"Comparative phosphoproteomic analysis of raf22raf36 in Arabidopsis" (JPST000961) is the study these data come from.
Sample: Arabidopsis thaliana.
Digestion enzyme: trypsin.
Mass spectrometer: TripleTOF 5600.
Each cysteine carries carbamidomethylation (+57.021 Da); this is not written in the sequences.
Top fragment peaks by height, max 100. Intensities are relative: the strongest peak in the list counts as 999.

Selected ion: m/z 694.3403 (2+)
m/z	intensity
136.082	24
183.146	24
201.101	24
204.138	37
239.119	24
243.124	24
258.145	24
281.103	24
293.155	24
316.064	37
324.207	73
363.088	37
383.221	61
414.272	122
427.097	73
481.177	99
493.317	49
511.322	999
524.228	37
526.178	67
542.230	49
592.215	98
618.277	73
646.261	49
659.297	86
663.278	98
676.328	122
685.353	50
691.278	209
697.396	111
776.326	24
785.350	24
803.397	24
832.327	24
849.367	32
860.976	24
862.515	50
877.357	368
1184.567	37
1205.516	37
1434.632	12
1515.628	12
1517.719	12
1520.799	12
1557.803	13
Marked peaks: none
Match: unidentified